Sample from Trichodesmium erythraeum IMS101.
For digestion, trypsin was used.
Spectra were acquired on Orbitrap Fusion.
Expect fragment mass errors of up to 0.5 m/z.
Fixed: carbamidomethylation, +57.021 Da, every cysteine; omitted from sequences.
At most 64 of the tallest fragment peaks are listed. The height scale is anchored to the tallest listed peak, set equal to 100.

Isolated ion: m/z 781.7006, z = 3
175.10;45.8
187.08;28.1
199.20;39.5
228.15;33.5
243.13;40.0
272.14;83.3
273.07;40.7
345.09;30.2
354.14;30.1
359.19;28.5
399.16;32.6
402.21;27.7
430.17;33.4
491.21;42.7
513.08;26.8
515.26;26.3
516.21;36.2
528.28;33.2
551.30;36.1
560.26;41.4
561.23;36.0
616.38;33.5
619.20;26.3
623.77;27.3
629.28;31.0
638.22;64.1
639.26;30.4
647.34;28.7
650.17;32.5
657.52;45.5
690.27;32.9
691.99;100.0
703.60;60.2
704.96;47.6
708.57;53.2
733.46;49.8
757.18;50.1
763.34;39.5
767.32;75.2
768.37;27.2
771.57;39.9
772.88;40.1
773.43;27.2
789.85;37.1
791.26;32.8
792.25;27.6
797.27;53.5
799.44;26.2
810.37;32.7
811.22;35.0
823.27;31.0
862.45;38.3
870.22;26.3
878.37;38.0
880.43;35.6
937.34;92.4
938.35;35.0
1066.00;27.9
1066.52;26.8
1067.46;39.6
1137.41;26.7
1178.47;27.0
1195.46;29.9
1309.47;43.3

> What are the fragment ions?
  175.10 y1
  491.21 y4
  638.22 y5
  767.32 y6
  880.43 y7
  937.34 y8
  1066.52 y9
  1195.46 y10
  359.19 y3-18
  1178.47 y10-17
  690.27 b6-18
  791.26 b7-18
  768.37 y6+i
  938.35 y8+i

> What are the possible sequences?
SCLEAM[+15.9949]TILLEEGLEFNSDR, 0.99

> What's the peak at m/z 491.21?
m/z 491.21 corresponds to y4, i.e. the last 4 residues (NSDR), charge 1+.

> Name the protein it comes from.
Argininosuccinate lyase (argH, Q118A3), residues 340 to 359.

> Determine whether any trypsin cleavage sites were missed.
Zero.

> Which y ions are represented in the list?
y1, y4, y5, y6, y7, y8, y9 and y10.